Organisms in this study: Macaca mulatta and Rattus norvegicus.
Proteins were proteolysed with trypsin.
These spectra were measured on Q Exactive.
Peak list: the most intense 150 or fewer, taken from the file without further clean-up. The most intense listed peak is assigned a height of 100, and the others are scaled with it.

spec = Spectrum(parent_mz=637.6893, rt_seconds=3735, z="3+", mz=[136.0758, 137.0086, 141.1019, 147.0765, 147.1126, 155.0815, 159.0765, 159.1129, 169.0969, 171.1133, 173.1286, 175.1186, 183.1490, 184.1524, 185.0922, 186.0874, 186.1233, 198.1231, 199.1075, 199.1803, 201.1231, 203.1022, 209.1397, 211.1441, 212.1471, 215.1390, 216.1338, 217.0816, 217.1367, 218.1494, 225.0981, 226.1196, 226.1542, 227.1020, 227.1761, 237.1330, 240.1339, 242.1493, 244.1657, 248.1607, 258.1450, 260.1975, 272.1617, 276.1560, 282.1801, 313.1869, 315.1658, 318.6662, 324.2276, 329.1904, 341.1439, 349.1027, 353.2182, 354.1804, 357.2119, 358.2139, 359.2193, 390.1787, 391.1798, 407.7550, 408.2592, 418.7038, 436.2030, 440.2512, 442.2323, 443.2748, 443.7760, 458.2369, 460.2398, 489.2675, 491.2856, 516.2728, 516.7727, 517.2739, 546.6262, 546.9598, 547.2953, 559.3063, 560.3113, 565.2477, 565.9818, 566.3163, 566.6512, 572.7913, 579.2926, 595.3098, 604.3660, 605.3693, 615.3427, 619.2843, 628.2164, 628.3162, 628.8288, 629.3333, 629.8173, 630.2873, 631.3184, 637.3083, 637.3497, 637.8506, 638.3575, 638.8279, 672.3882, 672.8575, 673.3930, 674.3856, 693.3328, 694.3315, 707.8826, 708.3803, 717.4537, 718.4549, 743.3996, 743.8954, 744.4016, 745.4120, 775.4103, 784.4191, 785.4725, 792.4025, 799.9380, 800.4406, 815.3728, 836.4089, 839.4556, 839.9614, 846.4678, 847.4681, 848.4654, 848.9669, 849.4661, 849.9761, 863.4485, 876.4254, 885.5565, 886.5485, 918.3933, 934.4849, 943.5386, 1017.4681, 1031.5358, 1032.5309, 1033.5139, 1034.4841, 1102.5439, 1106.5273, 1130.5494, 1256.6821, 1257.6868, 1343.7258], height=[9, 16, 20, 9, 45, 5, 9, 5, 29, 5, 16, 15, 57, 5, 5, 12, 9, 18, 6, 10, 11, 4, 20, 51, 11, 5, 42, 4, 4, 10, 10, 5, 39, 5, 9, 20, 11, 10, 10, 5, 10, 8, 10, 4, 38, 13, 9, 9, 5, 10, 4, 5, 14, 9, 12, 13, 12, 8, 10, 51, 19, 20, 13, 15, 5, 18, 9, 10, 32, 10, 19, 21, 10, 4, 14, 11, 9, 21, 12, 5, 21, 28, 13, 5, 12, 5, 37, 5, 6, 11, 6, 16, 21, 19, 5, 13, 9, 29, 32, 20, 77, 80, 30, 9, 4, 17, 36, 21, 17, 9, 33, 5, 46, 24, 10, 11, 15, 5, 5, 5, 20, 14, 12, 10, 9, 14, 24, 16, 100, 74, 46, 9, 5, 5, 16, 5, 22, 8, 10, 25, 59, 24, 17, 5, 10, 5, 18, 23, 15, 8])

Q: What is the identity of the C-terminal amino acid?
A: The residue is lysine (K).

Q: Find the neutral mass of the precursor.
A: The calculation (m/z − 1.00728) × 3 returns 1910.046 Da.

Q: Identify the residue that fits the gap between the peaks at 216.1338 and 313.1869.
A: The two peaks differ by 97.0531; this matches proline (P), residue mass 97.0528.

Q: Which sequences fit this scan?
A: SKPLAASPKPAGLKESSDK
Posterior probability: 0.99
Could also be: none found

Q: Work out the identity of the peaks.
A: {"848.47": "y17++", "848.97": "y17++ isotope", "1031.54": "y10", "849.47": "y17++ 2nd isotope", "743.40": "y15++", "147.11": "y1", "216.13": "b2", "282.18": "PLA internal", "693.33": "y6", "566.32": "y17+++ isotope", "1032.53": "y10 isotope", "743.90": "y15++ isotope", "1256.68": "y12", "694.33": "y6 isotope", "516.27": "y10++", "565.98": "y17+++", "799.94": "y16++", "198.12": "b2-H2O", "707.88": "y14++", "1257.69": "y12 isotope", "440.25": "PLAAS internal", "839.96": "y17-NH3++", "353.22": "PLAA internal", "800.44": "y16++ isotope", "436.20": "y4", "313.19": "b3", "566.65": "y17+++ 2nd isotope", "744.40": "y15++ 2nd isotope", "242.15": "AGL internal", "516.77": "y10++ isotope", "839.46": "y17-H2O++", "708.38": "y14++ isotope", "934.48": "y9", "1343.73": "y13", "199.11": "b2-NH3", "863.45": "y8", "565.25": "y5", "226.12": "PAG internal", "217.14": "b2 isotope", "517.27": "y10++ 2nd isotope"}